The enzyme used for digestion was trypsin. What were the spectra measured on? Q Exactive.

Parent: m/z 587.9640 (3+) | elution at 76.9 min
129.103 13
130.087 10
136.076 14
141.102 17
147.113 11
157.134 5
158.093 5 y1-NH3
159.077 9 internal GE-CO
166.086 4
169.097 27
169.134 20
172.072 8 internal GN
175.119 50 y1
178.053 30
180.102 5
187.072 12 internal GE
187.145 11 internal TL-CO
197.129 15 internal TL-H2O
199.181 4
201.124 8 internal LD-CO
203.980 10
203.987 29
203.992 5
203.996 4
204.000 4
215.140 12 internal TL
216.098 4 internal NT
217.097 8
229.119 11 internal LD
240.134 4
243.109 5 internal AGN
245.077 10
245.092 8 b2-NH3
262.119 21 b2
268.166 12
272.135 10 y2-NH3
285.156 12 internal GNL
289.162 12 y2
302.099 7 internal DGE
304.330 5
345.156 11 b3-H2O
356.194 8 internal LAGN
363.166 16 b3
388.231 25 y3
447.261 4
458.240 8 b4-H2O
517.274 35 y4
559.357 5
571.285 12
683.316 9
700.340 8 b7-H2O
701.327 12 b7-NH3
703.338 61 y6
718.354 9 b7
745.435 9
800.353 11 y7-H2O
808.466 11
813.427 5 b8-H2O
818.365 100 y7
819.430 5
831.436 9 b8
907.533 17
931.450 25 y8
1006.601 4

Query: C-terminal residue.
It is arginine (R).

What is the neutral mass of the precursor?
It is 1760.870 Da, since (m/z − 1.00728) × 3 gives that value.

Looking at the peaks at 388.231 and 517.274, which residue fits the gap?
Here the gap is 129.043, a match for glutamate (E) with its residue mass of 129.043.

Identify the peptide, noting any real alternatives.
FNTLAGNLLDGEEVNR, probability 99%

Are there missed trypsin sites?
No missed cleavages.

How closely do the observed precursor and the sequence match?
The m/z should be 587.9637 in theory, so the error is +0.5 ppm.

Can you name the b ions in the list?
b2, b3, b7 and b8.

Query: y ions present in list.
y1, y2, y3, y4, y6, y7 and y8.